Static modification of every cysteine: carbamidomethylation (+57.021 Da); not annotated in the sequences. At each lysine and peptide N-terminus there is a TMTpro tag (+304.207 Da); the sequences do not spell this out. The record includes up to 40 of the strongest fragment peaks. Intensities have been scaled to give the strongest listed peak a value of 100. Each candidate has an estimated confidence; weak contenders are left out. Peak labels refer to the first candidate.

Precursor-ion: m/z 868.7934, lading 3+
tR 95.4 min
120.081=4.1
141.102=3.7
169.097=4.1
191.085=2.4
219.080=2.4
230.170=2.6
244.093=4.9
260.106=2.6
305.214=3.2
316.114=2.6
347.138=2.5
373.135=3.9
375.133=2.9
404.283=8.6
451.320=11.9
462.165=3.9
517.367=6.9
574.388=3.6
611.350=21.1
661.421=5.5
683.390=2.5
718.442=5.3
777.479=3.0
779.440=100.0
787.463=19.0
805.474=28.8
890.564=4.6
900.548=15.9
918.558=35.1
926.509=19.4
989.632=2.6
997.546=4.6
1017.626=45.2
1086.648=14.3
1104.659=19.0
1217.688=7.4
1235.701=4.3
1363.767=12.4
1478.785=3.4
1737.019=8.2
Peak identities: imm F (120.081) | int. PA-CO (141.102) | int. PA (169.097) | int. SM-CO (191.085) | int. SM (219.080) | int. QD (244.093) | int. MQ (260.106) | whole tag (305.214) | int. DEA (316.114) | int. SMQ (347.138) | int. QDE (373.135) | int. MQD (375.133) | b1 (404.283) | y1 (451.320) | int. SMQD (462.165) | b2 (517.367) | b3 (574.388) | y2 (611.350) | b4 (661.421) | b5 (718.442) | a6 (777.479) | y4 (779.440) | b6-H2O (787.463) | b6 (805.474) | a7 (890.564) | b7-H2O (900.548) | b7 (918.558) | y5 (926.509) | a8 (989.632) | y6 (997.546) | b8 (1017.626) | b9-H2O (1086.648) | b9 (1104.659) | b10-H2O (1217.688) | b10 (1235.701) | b11 (1363.767) | b12 (1478.785)
Top candidate: VLGSGSLVSMQDEAFPACK (near certain, 99%)
Modifications: only the fixed ones; Molecular formula: C101[13C]14H188N24[15N]4O35S2; Bonds covered: 17 of 18; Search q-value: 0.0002; Source protein: Microtubule-associated protein 1S (Map1s, P0C5W1); Protein positions: 951-969; Protein's organism: Rattus norvegicus; Residues the ladder does not order: P16-A17

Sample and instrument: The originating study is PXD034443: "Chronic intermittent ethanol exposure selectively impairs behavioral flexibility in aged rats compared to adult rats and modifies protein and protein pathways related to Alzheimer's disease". Organism of origin: Rattus norvegicus. The proteins underwent trypsin digestion. Run on Q Exactive HF.